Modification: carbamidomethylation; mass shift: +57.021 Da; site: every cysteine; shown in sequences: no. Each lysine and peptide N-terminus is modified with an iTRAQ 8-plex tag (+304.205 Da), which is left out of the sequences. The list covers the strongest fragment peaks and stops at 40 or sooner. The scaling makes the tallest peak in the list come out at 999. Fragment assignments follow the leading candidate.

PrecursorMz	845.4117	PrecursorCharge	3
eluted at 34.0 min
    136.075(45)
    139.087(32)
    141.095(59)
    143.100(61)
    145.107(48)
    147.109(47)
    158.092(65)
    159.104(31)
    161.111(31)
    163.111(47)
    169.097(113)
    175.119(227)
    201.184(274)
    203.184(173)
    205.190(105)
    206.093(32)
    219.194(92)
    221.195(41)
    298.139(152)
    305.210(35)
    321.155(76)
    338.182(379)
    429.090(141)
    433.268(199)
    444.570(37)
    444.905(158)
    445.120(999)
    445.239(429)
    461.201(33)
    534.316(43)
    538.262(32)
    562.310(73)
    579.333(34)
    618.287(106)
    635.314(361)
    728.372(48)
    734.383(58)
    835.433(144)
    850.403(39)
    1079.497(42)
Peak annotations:
* 175.12 = y1 +R
* 338.18 = y2 +Y
* 538.26 = y4 +AE
* 635.31 = y5 +P
* 734.38 = y6 +V
* 835.43 = y7 +T
* 1079.50 = y9 +ED
* 433.27 = b1 +Q
* 562.31 = b2 +E
* 728.37 = b7++
* 850.40 = b9++ +ED
* 158.09 = y1-NH3
* 321.16 = y2-NH3
* 618.29 = y5-NH3
* 534.32 = a2
* 298.14 = int. PAE
* 461.20 = int. PAEY
* 136.08 = immonium Y
* 305.21 = intact tag
Plausible peptides: {"QEKCGEDEDTVPAEYR": 0.99}
Formula: C92[13C]14H168N28[15N]2O39S
Intensity explained: 42%
Cleavages seen: 9 of 15
Order taken from the database: K3-D7, E8-D9, A13-E14

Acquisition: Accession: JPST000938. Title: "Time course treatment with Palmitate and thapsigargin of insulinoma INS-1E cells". Source organism: Rattus rattus. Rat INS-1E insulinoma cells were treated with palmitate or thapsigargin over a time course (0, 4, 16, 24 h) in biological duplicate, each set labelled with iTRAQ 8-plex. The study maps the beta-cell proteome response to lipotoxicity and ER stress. Conditions of this sample: material: INS-1E insulinoma cells; strain: INS-1E. Proteins were digested with trypsin. These are HCD spectra acquired on LTQ Orbitrap Velos.